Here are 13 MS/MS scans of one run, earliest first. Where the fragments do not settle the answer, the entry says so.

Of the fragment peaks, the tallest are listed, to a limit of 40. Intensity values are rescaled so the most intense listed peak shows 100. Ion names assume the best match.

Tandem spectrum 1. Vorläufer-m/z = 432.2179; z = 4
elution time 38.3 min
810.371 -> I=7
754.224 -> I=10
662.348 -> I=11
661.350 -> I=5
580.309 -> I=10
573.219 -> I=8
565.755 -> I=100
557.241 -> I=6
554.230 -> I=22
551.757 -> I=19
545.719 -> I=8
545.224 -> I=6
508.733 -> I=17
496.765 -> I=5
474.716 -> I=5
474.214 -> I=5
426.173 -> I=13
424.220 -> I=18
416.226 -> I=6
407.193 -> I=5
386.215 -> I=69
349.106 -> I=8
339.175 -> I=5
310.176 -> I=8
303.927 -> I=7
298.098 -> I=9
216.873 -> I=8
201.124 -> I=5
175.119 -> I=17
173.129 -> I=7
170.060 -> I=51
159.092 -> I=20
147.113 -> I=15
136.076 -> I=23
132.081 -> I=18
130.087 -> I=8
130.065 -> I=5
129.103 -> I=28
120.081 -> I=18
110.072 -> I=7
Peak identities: 175.119 -> y1 | 386.215 -> y3 | 508.733 -> b8 2+ | 565.755 -> b9 2+ | 557.241 -> b9-NH3 2+
Peptide call: MREDRDVNNPLPNR
Conf.: high
Not ruled out: n/a

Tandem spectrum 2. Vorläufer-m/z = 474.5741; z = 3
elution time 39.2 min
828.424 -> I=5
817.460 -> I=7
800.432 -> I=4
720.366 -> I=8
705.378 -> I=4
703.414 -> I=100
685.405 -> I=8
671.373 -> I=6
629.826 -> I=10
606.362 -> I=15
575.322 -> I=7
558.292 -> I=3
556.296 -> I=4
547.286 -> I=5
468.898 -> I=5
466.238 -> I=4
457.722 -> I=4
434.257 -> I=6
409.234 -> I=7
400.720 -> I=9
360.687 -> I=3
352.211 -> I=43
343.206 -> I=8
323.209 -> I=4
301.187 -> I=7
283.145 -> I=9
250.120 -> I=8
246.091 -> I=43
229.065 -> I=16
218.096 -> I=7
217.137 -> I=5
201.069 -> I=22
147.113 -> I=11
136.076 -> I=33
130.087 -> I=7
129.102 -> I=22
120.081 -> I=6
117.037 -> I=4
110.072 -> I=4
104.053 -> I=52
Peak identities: 147.113 -> y1 | 434.257 -> y7 2+ | 556.296 -> y9 2+ | 629.826 -> y10 2+ | 129.102 -> y1-H2O | 130.087 -> y1-NH3 | 547.286 -> y9-H2O 2+ | 283.145 -> a2 | 468.898 -> precursor-NH3 3+ | 110.072 -> Imm-H | 120.081 -> Imm-F | 136.076 -> Imm-Y
Peptide call: YFEDHKNEIVK
Conf.: high
Not ruled out: n/a

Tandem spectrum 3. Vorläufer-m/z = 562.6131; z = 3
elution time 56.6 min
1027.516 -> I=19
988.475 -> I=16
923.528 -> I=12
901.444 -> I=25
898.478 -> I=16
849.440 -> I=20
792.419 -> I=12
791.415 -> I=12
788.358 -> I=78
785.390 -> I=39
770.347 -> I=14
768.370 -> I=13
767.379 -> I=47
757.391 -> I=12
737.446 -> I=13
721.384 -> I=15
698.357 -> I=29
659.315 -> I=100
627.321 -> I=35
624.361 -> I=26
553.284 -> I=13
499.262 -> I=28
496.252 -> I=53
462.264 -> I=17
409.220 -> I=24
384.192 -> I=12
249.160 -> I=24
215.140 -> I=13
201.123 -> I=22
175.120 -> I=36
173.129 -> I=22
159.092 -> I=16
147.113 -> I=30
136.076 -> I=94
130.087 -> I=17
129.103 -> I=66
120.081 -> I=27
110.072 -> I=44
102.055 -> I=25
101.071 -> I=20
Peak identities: 175.120 -> y1 | 409.220 -> y3 | 496.252 -> y4 | 659.315 -> y5 | 788.358 -> y6 | 901.444 -> y7 | 988.475 -> y8 | 499.262 -> b4 | 627.321 -> b5 | 698.357 -> b6 | 785.390 -> b7 | 898.478 -> b8 | 1027.516 -> b9 | 770.347 -> y6-H2O | 767.379 -> b7-H2O | 768.370 -> b7-NH3 | 384.192 -> b7-H2O 2+ | 757.391 -> a7 | 173.129 -> int(SL-CO) | 201.123 -> int(SL) | 101.071 -> Imm-Q | 102.055 -> Imm-E | 136.076 -> Imm-Y
Peptide call: NRIDQASLEYSYAR
Conf.: very high
Not ruled out: n/a

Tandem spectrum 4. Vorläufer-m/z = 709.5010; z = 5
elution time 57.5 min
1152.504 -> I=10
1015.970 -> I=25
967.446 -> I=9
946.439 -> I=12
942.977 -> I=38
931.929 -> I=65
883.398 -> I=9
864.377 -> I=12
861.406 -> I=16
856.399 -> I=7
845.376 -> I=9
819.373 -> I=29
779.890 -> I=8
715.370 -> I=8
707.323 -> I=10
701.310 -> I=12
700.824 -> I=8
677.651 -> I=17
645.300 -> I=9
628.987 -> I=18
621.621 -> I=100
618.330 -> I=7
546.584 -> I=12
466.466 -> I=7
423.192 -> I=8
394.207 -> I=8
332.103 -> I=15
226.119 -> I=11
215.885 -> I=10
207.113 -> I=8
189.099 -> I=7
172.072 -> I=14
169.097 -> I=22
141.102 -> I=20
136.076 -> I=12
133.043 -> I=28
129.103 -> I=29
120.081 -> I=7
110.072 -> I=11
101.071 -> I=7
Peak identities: 845.376 -> y7 | 423.192 -> y7 2+ | 819.373 -> y15 2+ | 546.584 -> y15 3+ | 883.398 -> y17 2+ | 931.929 -> y18 2+ | 621.621 -> y18 3+ | 967.446 -> y19 2+ | 645.300 -> y19 3+ | 1015.970 -> y20 2+ | 677.651 -> y20 3+ | 172.072 -> b2 | 332.103 -> b3 | 129.103 -> y1-H2O | 141.102 -> int(AP-CO) | 169.097 -> int(AP) | 226.119 -> int(APG) | 394.207 -> int(PAPGA) | 101.071 -> Imm-Q | 110.072 -> Imm-H | 120.081 -> Imm-F | 133.043 -> Imm-C(cam) | 136.076 -> Imm-Y
Peptide call: GNC[+57.0215]FC[+57.0215]YGHASQC[+57.0215]APAPGAPAHAEGMVHGAC[+57.0215]IC[+57.0215]K
Conf.: high
Not ruled out: n/a

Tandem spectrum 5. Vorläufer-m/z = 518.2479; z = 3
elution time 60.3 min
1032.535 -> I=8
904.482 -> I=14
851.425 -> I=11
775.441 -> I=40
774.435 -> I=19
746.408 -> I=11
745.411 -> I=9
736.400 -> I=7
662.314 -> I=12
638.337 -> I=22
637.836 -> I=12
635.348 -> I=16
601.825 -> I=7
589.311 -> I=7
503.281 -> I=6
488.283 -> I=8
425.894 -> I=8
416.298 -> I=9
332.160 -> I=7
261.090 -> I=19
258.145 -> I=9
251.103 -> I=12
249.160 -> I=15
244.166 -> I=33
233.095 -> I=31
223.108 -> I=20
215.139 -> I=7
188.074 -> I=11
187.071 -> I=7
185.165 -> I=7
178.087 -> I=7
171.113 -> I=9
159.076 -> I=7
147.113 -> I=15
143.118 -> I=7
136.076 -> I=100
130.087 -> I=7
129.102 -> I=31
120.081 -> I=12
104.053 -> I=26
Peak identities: 147.113 -> y1 | 662.314 -> y10 2+ | 129.102 -> y1-H2O | 130.087 -> y1-NH3 | 104.053 -> Imm-M | 120.081 -> Imm-F
Peptide call: TQQDRPEIC[+57.0215]FMK
Conf.: low
Not ruled out: GEGMPQYRNPFEK, very low
Different peptides fit this precursor.

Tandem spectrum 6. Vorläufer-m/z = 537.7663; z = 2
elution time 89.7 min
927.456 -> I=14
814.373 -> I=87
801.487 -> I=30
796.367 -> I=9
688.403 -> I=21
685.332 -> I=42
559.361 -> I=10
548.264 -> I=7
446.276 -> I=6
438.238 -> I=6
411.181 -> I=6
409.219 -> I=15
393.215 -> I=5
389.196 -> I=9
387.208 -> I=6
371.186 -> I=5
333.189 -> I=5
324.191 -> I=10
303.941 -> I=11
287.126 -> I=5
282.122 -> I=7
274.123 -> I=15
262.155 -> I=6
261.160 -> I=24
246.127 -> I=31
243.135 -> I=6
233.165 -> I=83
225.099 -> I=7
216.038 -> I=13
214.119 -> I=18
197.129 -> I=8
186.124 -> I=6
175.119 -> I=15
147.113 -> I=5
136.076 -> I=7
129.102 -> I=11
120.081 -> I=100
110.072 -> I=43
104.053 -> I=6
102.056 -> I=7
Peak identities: 175.119 -> y1 | 262.155 -> y2 | 409.219 -> y3 | 685.332 -> y5 | 814.373 -> y6 | 927.456 -> y7 | 261.160 -> b2 | 796.367 -> y6-H2O | 233.165 -> a2 | 243.135 -> int(LE) | 102.056 -> Imm-E | 120.081 -> Imm-F
Peptide call: FLEFEFSR
Conf.: very high
Not ruled out: n/a
Looks chimeric with: C[+57.0215]LIEILASR/2 at m/z 537.80, with 274.123 -> b2 | 333.189 -> y3 | 387.208 -> b3 | 446.276 -> y4 | 688.403 -> y6 | 801.487 -> y7

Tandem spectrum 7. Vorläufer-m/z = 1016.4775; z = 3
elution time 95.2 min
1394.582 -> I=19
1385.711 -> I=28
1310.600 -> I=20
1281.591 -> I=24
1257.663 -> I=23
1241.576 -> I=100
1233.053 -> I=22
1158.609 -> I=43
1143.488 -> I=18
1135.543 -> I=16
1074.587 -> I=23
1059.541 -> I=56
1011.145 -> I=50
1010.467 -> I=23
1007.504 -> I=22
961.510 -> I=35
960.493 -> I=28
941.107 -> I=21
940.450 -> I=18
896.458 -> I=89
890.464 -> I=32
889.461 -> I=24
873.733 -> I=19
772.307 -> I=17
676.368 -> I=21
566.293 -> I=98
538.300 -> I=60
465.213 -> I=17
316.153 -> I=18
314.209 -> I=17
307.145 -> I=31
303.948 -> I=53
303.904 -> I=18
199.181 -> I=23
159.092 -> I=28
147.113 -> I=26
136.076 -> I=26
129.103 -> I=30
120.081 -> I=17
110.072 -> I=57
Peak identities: 147.113 -> y1 | 307.145 -> y2 | 465.213 -> y4 | 772.307 -> y6 | 1143.488 -> y10 | 1394.582 -> y12 | 1135.543 -> y19 2+ | 1241.576 -> y21 2+ | 316.153 -> b3 | 566.293 -> b5 | 129.103 -> y1-H2O | 1233.053 -> y21-NH3 2+ | 538.300 -> a5 | 1010.467 -> precursor-H2O 3+ | 110.072 -> Imm-H | 120.081 -> Imm-F | 136.076 -> Imm-Y | 159.092 -> Imm-W
Peptide call: LDSLHPDLIYNVSWNHNGSLFC[+57.0215]SAC[+57.0215]K
Conf.: high
Not ruled out: n/a

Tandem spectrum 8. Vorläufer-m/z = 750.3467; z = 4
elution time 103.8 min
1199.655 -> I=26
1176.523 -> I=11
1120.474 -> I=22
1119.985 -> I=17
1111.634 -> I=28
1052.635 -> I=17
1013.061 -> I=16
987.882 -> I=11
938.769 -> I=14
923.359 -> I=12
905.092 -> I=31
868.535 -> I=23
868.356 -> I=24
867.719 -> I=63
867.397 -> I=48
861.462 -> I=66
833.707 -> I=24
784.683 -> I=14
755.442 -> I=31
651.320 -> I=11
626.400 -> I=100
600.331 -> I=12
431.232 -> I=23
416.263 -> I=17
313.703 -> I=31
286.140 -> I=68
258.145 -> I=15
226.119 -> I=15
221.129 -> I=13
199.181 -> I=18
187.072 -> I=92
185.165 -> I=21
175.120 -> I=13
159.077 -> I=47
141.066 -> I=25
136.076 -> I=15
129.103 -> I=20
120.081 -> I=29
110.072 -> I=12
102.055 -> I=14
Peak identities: 175.120 -> y1 | 416.263 -> y3 | 626.400 -> y5 | 313.703 -> y5 2+ | 755.442 -> y6 | 868.535 -> y7 | 1111.634 -> y9 | 1119.985 -> y17 2+ | 1176.523 -> y18 2+ | 784.683 -> y18 3+ | 833.707 -> y19 3+ | 867.397 -> y20 3+ | 905.092 -> y21 3+ | 187.072 -> b2 | 286.140 -> b3 | 159.077 -> a2 | 258.145 -> a3 | 102.055 -> Imm-E | 110.072 -> Imm-H | 120.081 -> Imm-F
Peptide call: GEVLTFLDC[+57.0215]HC[+57.0215]EC[+57.0215]HEGWLEPLLQR
Conf.: very high
Not ruled out: n/a
Looks chimeric with: LLGWIQNKVPQLPITNFNR/3 at m/z 751.10, with 651.320 -> y5 | 861.462 -> y7 | 1052.635 -> b9 | 1199.655 -> y10

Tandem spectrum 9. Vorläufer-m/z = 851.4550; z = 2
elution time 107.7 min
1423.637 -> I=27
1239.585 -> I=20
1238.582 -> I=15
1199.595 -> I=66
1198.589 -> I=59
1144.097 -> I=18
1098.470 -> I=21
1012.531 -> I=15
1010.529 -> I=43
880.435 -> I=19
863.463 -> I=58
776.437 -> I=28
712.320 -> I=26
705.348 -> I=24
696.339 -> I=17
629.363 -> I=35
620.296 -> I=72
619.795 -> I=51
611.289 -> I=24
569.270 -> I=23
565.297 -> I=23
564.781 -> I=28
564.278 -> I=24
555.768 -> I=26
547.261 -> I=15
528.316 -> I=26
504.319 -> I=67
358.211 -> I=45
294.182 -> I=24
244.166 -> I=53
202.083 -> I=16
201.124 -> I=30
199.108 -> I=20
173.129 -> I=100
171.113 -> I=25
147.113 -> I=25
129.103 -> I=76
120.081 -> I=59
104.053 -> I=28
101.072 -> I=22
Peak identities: 147.113 -> y1 | 294.182 -> y2 | 504.319 -> y4 | 1198.589 -> b10 | 129.103 -> y1-H2O | 696.339 -> b12-NH3 2+ | 104.053 -> Imm-M | 120.081 -> Imm-F | 1199.595 -> b10 isotope
Peptide call: KMFESFIESVPLFK
Conf.: low
Not ruled out: n/a
Looks chimeric with: TPGTWSHITEQIGMFSFTGLNPK/3 at m/z 850.42, with 199.108 -> b2 | 244.166 -> y2 | 358.211 -> y3 | 528.316 -> y5 | 629.363 -> y6 | 863.463 -> y8 | 880.435 -> b8 | 1010.529 -> y9 | 1238.582 -> b11

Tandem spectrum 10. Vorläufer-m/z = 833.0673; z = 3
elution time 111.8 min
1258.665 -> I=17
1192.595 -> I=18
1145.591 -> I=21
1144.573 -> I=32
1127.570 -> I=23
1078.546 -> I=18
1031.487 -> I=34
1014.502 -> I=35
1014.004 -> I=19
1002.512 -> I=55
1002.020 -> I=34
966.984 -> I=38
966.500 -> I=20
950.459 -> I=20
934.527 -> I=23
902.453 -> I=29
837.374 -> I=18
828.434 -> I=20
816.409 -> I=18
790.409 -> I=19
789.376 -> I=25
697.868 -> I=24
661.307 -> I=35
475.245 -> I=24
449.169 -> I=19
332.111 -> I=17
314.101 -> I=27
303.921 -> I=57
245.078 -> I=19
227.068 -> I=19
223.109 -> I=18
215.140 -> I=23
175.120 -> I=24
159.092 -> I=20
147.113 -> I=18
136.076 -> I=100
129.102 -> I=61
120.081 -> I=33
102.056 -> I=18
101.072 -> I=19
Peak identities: 175.120 -> y1 | 475.245 -> y3 | 661.307 -> y5 | 789.376 -> y6 | 902.453 -> y7 | 1031.487 -> y8 | 1144.573 -> y9 | 697.868 -> y11 2+ | 966.500 -> y15 2+ | 1002.020 -> y16 2+ | 245.078 -> b2 | 332.111 -> b3 | 1127.570 -> y9-NH3 | 227.068 -> b2-H2O | 314.101 -> b3-H2O | 102.056 -> a1 | 101.072 -> Imm-Q | 120.081 -> Imm-F | 136.076 -> Imm-Y
Peptide call: EDSYANYFIHLLEIQADYHR
Conf.: very high
Not ruled out: n/a

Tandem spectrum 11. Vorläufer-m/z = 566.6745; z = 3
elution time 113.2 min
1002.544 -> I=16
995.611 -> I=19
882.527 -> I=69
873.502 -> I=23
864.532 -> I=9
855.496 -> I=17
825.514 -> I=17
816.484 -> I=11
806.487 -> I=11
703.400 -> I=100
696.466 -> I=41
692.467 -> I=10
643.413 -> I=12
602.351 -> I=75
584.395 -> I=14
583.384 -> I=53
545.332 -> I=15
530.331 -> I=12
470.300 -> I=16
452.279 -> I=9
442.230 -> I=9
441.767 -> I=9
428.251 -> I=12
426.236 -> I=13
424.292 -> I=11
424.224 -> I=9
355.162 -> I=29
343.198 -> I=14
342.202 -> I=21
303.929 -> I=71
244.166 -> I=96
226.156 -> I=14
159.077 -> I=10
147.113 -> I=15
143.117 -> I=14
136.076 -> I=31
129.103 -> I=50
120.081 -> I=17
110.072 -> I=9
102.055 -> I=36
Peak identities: 147.113 -> y1 | 244.166 -> y2 | 545.332 -> y5 | 602.351 -> y6 | 703.400 -> y7 | 816.484 -> y8 | 873.502 -> y9 | 1002.544 -> y10 | 470.300 -> b4 | 583.384 -> b5 | 696.466 -> b6 | 825.514 -> b7 | 882.527 -> b8 | 441.767 -> b8 2+ | 995.611 -> b9 | 129.103 -> y1-H2O | 226.156 -> y2-H2O | 343.198 -> y7-H2O 2+ | 855.496 -> y9-H2O | 428.251 -> y9-H2O 2+ | 452.279 -> b4-H2O | 864.532 -> b8-H2O | 159.077 -> int(TG) | 342.202 -> int(LLD) | 102.055 -> Imm-E
Peptide call: KLLDLLEGLTGTSLPK
Conf.: very high
Not ruled out: n/a

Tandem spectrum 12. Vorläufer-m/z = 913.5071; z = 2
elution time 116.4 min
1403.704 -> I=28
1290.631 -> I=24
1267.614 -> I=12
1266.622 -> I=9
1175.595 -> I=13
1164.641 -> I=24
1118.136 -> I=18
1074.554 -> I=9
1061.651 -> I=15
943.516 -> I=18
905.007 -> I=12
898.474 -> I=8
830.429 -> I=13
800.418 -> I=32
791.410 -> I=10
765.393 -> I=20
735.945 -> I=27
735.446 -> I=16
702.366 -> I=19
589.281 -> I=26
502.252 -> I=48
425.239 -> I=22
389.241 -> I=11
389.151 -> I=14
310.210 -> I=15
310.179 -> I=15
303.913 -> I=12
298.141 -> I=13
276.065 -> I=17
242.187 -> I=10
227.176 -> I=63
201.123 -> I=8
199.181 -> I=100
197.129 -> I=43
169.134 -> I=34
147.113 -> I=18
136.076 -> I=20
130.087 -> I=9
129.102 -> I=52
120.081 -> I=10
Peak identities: 147.113 -> y1 | 502.252 -> y4 | 589.281 -> y5 | 702.366 -> y6 | 830.429 -> y7 | 943.516 -> y8 | 1074.554 -> y9 | 1175.595 -> y10 | 1290.631 -> y11 | 1403.704 -> y12 | 800.418 -> y14 2+ | 227.176 -> b2 | 129.102 -> y1-H2O | 130.087 -> y1-NH3 | 791.410 -> y14-H2O 2+ | 199.181 -> a2 | 905.007 -> precursor-NH3 2+ | 169.134 -> int(PV-CO) | 197.129 -> int(PV) | 201.123 -> int(LS) | 425.239 -> int(PVID)
Peptide call: LLPVIDTMLQLSPEEK
Conf.: very high
Not ruled out: n/a

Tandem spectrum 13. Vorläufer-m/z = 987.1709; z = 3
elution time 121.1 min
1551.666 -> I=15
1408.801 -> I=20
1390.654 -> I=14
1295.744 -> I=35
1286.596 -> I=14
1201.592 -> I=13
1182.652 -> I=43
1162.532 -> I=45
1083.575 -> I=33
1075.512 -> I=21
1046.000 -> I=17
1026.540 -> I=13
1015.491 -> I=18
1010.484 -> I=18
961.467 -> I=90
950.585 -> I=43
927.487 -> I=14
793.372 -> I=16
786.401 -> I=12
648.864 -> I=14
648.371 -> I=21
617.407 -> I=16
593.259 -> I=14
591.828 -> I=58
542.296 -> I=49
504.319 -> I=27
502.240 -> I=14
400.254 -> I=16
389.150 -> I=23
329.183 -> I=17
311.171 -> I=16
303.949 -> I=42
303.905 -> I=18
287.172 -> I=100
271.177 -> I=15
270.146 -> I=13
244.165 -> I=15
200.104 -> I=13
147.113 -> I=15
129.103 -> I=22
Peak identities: 147.113 -> y1 | 593.259 -> y5 | 793.372 -> y7 | 961.467 -> y9 | 1075.512 -> y10 | 1162.532 -> y11 | 1390.654 -> y13 | 927.487 -> b9 | 1026.540 -> b10 | 1083.575 -> b11 | 542.296 -> b11 2+ | 1182.652 -> b12 | 591.828 -> b12 2+ | 1295.744 -> b13 | 648.371 -> b13 2+ | 1408.801 -> b14 | 129.103 -> y1-H2O | 389.150 -> int(IC[+57.0215]D)
Peptide call: LGRPSLSSEVGVIIC[+57.0215]DISNPASLDEMAK selected as M+1
Conf.: high
Not ruled out: n/a

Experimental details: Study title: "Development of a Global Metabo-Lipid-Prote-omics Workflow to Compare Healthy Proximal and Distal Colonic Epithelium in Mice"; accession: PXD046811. Taxonomy: Mus musculus. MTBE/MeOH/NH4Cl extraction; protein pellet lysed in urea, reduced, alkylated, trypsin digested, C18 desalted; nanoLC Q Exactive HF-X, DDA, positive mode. Sample details: genotype: wild type; health: healthy. Cleaved with trypsin. The fragmentation method was HCD, and the measurements were made on Q Exactive HF-X.